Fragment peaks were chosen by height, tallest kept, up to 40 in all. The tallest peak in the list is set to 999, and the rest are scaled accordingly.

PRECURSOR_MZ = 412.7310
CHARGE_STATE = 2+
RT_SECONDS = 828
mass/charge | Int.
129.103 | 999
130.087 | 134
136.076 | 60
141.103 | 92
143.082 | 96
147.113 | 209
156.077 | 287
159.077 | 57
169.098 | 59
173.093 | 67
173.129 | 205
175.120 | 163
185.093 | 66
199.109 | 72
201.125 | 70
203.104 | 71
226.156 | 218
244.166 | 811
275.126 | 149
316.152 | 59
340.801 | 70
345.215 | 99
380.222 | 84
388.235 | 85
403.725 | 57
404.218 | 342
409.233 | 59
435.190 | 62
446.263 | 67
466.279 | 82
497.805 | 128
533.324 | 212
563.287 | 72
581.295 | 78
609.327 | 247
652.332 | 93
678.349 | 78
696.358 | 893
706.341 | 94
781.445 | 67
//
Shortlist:
#1 KSYTTPK (prob. 99%)
Mods: none | Calculated monoisotopic mass: 823.4440 Da | Protein: Ubiquitin-ribosomal protein eS31 fusion protein (RPS27A, P62979) | Position in protein: 83-89 | Organism: Homo sapiens
Matched peaks: 129.103 = y1-H2O, 130.087 = y1-NH3, 136.076 = immonium Y, 147.113 = y1, 185.093 = TT-H2O internal, 199.109 = b2-NH3, 203.104 = TT internal, 226.156 = y2-H2O, 244.166 = y2, 345.215 = y3, 403.725 = parent-H2O^2, 404.218 = parent-NH3^2, 446.263 = y4, 563.287 = b5-H2O, 581.295 = b5, 609.327 = y5, 678.349 = b6, 696.358 = y6

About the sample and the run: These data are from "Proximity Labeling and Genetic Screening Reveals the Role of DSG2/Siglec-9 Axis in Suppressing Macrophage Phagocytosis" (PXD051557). Species sampled: Homo sapiens. The peptides come from proteins digested with trypsin. Fragmentation: HCD; instrument: Q Exactive.